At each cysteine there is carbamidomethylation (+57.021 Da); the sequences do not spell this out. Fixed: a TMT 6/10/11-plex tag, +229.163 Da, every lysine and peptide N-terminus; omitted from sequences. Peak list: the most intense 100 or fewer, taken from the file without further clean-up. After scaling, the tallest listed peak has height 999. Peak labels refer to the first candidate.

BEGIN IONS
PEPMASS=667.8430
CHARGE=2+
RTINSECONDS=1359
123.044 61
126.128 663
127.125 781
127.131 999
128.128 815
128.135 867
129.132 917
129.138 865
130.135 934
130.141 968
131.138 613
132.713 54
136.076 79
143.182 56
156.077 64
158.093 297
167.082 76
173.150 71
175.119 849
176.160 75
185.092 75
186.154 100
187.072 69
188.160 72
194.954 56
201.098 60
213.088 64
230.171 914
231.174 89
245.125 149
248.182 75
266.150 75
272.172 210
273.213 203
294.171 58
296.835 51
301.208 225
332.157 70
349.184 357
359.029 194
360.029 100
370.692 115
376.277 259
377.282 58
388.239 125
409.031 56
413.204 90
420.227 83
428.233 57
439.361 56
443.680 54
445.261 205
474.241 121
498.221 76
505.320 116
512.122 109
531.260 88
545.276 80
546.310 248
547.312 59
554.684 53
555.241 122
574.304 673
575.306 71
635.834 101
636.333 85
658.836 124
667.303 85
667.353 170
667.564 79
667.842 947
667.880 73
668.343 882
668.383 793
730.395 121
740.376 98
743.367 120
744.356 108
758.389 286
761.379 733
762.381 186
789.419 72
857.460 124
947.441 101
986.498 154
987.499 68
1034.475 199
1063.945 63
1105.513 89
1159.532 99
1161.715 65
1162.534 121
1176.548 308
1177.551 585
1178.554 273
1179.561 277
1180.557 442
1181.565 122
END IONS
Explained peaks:
y1	175.119
y3	349.184
y7	761.379
y9	947.441
y10	1034.475
b1	301.208
b2	388.239
b3	445.261
b4	574.304
b6	758.389
b7	857.460
b8	986.498
y1-NH3	158.093
y2-NH3	245.125
y3-NH3	332.157
y7-H2O	743.367
y7-NH3	744.356
b6-H2O	740.376
a1	273.213
a4	546.310
a6	730.395
prec-H2O++	658.836
prec++	667.842
PS-H2O internal	167.082
PS internal	185.092
GE internal	187.072
EPSV internal	413.204
tag ion	230.171
tag reporter	126.128
tag reporter	127.125
tag reporter	127.131
tag reporter	128.128
tag reporter	128.135
tag reporter	129.132
tag reporter	129.138
tag reporter	130.135
tag reporter	130.141
tag reporter	131.138
tag ion 13C	231.174
a4 13C	547.312
b4 13C	575.306
prec++ 13C	668.343
y7 13C	762.381
b8 13C	987.499
Rank 1: ASGEPSVESSR
Confidence in the match: very high, 99%
Theoretical neutral mass: 1333.6677 Da
Mass error: +2.8 ppm
Matched intensity: 72%
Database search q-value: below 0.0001
Taxon: Mus musculus
Observed mass: 1333.671 Da

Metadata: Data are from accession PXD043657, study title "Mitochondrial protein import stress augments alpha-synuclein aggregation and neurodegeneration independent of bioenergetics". Organism(s): Mus musculus. Recorded for this sample: material: spinal cord, Triton X-100 insoluble fraction; extract: 0.5% Triton X-100 insoluble fraction. Enzymatic digestion was performed using trypsin. Measured on Orbitrap Fusion Lumos.